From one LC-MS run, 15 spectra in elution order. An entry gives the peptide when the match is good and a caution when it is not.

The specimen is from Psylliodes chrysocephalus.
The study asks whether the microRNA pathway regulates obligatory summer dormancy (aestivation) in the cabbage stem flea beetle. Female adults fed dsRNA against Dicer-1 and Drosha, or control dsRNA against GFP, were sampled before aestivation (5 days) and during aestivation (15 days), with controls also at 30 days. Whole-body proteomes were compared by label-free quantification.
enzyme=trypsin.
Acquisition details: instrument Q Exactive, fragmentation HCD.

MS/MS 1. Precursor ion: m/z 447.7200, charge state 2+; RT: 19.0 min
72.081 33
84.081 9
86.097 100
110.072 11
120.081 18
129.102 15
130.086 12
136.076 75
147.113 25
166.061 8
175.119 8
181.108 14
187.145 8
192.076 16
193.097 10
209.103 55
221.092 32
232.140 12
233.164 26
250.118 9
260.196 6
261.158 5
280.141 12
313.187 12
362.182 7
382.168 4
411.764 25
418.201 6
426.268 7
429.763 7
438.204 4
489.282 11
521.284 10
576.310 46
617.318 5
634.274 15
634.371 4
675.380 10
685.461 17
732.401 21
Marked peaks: {"y1": 175.119, "y2": 232.140, "y4": 418.201, "y6": 634.274, "b2": 261.158, "y7-H2O++": 382.168, "a2": 233.164, "immonium L/I": 86.097, "immonium F": 120.081}
Proposed sequence: IFTDADGR
How sure: toss-up, 60%

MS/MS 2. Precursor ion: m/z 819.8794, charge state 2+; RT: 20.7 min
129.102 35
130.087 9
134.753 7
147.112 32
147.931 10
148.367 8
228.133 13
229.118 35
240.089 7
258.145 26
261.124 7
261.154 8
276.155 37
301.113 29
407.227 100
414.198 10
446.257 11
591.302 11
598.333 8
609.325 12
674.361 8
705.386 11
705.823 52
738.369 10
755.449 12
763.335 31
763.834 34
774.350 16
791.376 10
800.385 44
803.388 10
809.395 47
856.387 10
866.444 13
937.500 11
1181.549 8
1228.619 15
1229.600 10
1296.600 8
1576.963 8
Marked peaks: {"y1": 147.112, "y2": 276.155, "y4": 446.257, "y5": 609.325, "y6": 738.369, "y8": 937.500, "y11": 1296.600, "y12++": 705.823, "y13++": 763.335, "b2": 229.118, "y1-H2O": 129.102, "y1-NH3": 130.087, "y2-H2O": 258.145, "y13++ isotope": 763.834}
Proposed sequence: IDNDDEAKEYGIEK
How sure: near certain, 99%
Modifications: none | Elemental formula: C69H107N17O29 | Bond coverage: 9 of 13 | From protein: Thioredoxin domain-containing protein (PSYICH_LOCUS13822, A0A9P0DBS1) | Protein's organism: Psylliodes chrysocephalus

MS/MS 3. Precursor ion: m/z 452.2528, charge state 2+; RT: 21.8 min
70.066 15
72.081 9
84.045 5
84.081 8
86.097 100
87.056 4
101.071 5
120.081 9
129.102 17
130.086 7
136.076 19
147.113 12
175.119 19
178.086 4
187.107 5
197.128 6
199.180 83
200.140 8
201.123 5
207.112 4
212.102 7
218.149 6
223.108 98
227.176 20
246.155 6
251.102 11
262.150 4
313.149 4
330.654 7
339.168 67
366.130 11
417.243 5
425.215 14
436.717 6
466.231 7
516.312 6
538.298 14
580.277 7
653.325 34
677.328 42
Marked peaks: {"y1": 147.113, "y4": 466.231, "y5": 580.277, "y6": 677.328, "y6++": 339.168, "b2": 227.176, "y1-H2O": 129.102, "y1-NH3": 130.086, "y6-NH3++": 330.654, "a2": 199.180, "internal-PN": 212.102, "internal-PNT": 313.149, "immonium P": 70.066, "immonium K-NH3": 84.081, "immonium L/I": 86.097, "immonium N": 87.056}
Proposed sequence: LLPNTSMK
How sure: likely, 80%
Probable second peptide in the scan: SYDIYSR, charge 2, m/z 452.21; its peaks: y1 175.119, b2 251.102, y2 262.150, b3 366.130, y3 425.215, y4 538.298, y5 653.325

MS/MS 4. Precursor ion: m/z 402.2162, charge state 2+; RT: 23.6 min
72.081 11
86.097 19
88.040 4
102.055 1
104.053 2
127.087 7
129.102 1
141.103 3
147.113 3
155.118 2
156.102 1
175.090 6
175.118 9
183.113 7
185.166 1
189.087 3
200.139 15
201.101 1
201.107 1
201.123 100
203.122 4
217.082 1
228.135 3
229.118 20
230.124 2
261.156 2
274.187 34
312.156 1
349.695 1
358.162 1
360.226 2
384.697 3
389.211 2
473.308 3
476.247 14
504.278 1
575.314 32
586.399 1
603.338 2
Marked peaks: {"y1": 175.118, "y2": 274.187, "y3": 389.211, "y4": 476.247, "y5": 575.314, "b2": 229.118, "a1": 102.055, "a2": 201.123, "immonium V": 72.081, "immonium D": 88.040, "b2 isotope": 230.124}
Proposed sequence: EVVSDVR
How sure: likely, 80%

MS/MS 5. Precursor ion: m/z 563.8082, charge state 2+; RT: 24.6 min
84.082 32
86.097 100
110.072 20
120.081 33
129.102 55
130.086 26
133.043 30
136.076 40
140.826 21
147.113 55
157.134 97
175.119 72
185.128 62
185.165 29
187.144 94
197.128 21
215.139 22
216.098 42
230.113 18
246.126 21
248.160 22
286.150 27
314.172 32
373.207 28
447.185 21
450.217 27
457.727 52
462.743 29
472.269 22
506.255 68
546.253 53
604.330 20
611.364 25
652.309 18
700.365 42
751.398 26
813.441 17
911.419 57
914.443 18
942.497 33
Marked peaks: {"y1": 147.113, "y4": 450.217, "y6": 700.365, "y7": 813.441, "y8": 942.497, "b2": 185.128, "b3": 314.172, "y1-H2O": 129.102, "y1-NH3": 130.086, "y8-H2O++": 462.743, "a2": 157.134, "immonium K-NH3": 84.082, "immonium L/I": 86.097, "immonium H": 110.072}
Proposed sequence: ALEIHISTDK
How sure: very likely, 85%
Modifications: none | Elemental formula: C49H83N13O17 | Bond coverage: 5 of 9 | From protein: Heat shock protein 75 kDa, mitochondrial (PSYICH_LOCUS14607, A0A9P0D3U9) | Protein's organism: Psylliodes chrysocephalus

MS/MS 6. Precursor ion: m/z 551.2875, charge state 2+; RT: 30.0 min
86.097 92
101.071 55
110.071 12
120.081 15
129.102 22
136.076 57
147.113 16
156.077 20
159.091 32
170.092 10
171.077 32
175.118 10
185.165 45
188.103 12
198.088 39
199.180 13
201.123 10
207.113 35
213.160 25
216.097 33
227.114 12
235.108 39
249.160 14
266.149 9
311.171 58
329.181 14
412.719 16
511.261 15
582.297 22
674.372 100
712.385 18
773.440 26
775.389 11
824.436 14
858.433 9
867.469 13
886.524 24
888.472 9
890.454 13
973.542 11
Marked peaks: -
Proposed sequence: no confident match

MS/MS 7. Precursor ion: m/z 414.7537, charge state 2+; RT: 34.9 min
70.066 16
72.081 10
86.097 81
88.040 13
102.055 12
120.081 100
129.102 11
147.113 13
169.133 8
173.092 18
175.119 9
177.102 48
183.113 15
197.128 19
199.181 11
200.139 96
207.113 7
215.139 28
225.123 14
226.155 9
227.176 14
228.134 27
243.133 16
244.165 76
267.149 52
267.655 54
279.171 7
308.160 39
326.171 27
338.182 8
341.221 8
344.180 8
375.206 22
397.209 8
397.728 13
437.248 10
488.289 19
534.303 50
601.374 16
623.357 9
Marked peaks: {"y1": 147.113, "y2": 244.165, "y3": 375.206, "y4": 488.289, "y5": 601.374, "b2": 228.134, "b3": 341.221, "y1-H2O": 129.102, "y2-H2O": 226.155, "a2": 200.139, "immonium P": 70.066, "immonium L/I": 86.097}
Proposed sequence: NLIIMPK
How sure: very likely, 90%
Modifications: none | Elemental formula: C38H69N9O9S | Bond coverage: 5 of 6 | From protein: Talin-2 (PSYICH_LOCUS14856, A0A9P0D632) | Protein's organism: Psylliodes chrysocephalus

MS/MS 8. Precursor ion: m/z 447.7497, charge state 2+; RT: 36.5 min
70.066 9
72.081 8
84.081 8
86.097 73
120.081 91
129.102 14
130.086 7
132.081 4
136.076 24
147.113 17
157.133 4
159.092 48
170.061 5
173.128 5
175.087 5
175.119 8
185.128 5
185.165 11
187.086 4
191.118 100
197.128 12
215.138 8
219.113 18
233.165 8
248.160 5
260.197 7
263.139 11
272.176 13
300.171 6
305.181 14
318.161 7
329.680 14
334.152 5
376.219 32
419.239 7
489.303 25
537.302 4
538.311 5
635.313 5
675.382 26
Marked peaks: {"y1": 147.113, "y2": 260.197, "b2": 215.138, "b5": 635.313, "y1-H2O": 129.102, "y1-NH3": 130.086, "b2-H2O": 197.128, "immonium K-NH3": 84.081, "immonium L/I": 86.097, "immonium Y": 136.076}
Proposed sequence: TIQEYLK
How sure: long shot, 35%

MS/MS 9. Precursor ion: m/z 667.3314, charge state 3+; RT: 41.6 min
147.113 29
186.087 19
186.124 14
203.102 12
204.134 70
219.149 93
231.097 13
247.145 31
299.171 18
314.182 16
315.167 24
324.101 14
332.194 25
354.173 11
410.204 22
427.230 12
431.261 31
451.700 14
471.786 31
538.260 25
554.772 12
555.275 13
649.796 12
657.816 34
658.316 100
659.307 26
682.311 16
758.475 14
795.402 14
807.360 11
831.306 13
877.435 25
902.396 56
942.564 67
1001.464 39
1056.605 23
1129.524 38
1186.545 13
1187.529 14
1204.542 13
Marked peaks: -
Proposed sequence: not identified

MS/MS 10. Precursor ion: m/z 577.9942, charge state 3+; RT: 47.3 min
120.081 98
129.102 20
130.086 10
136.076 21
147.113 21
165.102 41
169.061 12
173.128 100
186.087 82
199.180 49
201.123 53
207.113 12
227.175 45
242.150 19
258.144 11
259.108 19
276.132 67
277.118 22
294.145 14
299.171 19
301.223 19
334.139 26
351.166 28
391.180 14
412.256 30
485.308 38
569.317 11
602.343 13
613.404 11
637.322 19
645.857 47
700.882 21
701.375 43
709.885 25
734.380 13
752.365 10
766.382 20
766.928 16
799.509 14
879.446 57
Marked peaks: -
Proposed sequence: unassigned

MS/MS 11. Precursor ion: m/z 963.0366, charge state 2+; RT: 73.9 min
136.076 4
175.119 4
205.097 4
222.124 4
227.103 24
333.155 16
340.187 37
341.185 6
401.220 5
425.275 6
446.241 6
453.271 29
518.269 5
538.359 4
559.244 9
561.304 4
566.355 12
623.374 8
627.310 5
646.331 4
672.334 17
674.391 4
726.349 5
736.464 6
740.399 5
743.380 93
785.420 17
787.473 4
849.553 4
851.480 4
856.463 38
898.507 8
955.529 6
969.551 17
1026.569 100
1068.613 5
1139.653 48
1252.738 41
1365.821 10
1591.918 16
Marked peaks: -
Proposed sequence: none found

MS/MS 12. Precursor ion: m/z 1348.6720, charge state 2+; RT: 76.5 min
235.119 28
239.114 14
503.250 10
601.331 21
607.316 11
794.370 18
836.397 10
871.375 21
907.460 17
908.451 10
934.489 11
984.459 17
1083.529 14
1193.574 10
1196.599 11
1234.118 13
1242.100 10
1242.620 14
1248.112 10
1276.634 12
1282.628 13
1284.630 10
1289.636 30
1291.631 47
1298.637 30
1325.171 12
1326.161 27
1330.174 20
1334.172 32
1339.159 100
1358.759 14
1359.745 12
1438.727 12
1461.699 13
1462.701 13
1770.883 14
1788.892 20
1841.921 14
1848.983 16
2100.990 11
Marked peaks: {"y7": 871.375, "y8": 984.459, "y9": 1083.529, "y10": 1196.599, "y12": 1438.727, "y16": 1848.983}
Proposed sequence: AISGMGTDDPTLVEILVIHDDDEIK
How sure: very likely, 90%
Modifications: none | Elemental formula: C116H190N28O43S | Bond coverage: 6 of 24 | From protein: Annexin (PSYICH_LOCUS1596, A0A9P0CGE6) | Protein's organism: Psylliodes chrysocephalus

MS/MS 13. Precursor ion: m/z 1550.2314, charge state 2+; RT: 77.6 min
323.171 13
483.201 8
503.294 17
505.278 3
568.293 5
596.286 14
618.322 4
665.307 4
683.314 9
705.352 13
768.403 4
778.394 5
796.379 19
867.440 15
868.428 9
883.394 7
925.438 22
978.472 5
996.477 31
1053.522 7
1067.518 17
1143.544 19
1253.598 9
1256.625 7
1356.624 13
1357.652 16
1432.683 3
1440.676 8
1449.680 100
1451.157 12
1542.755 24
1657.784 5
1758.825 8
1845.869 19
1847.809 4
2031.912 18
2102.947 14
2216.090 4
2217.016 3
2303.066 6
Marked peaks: -
Proposed sequence: none found

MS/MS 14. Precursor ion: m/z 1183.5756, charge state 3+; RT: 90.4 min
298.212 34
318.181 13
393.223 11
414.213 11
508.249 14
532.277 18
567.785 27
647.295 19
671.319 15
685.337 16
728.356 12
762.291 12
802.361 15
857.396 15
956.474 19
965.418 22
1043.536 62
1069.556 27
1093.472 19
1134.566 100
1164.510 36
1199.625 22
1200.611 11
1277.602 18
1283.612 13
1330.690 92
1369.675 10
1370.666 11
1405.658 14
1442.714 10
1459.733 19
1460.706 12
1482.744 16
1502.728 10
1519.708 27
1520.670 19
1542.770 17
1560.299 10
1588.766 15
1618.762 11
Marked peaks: -
Proposed sequence: no peptide assigned
Seems to contain ions of: FIGLDDSVNQLAQYMYDFAR, charge 2, m/z 1183.56; its peaks: b3 318.181, y3 393.223, y4 508.249, y5 671.319, y6 802.361, y7 965.418, y8 1093.472, y9 1164.510, y10 1277.602, y11 1405.658, y12 1519.708, y13 1618.762

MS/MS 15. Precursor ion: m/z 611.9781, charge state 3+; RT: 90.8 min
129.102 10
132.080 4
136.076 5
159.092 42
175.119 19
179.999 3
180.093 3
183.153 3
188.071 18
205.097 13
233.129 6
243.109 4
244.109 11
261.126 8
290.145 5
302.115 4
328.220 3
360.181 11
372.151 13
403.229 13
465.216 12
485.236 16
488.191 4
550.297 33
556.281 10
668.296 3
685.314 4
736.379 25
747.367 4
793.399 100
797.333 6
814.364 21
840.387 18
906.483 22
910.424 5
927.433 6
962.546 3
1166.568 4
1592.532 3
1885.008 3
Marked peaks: -
Proposed sequence: no reliable match
Seems to contain ions of: NQELAEELLGWFLDR, charge 3, m/z 611.64; its peaks: y1 175.119, b2 243.109, y2 290.145, b3 372.151, y3 403.229, b4 485.236, y4 550.297, b6 685.314, y5 736.379, y6 793.399, y7 906.483